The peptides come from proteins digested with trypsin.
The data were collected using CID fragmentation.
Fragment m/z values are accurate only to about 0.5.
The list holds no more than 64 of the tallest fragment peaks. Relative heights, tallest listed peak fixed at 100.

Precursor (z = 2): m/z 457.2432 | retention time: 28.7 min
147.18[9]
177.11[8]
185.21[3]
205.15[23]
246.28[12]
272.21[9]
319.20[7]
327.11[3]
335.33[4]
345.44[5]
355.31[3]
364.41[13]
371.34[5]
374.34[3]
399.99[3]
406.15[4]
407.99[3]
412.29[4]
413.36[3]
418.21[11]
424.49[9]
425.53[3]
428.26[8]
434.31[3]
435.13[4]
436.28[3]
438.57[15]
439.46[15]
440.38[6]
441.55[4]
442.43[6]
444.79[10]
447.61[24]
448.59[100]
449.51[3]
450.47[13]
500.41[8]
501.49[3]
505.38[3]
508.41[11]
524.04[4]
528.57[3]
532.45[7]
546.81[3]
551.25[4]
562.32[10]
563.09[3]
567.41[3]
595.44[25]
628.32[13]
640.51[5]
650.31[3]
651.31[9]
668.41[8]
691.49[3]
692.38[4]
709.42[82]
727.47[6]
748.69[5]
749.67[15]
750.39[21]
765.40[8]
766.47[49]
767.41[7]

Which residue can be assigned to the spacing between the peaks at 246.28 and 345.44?
The spacing comes out at 99.16. That corresponds to valine (V), residue mass 99.07.

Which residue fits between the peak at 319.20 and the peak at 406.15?
Measured gap 86.95 versus residue mass 87.03: a match to serine (S).

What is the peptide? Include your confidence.
FGNSYVVK (0.99)

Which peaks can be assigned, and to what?
147.18 y(1); 177.11 a(2); 205.15 b(2); 246.28 y(2); 319.20 b(3); 345.44 y(3); 406.15 b(4); 448.59 precursor-H2O^2+; 508.41 y(4); 551.25 b(5)-H2O; 595.44 y(5); 650.31 b(6)-H2O; 651.31 b(6)-NH3; 668.41 b(6); 691.49 y(6)-H2O; 692.38 y(6)-NH3; 709.42 y(6); 750.39 b(7)-NH3; 766.47 y(7)

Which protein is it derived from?
Zonadhesin (CGI_10017538, K1QWY3), residues 2019 to 2026 (not unique: other genes encoding it, 1).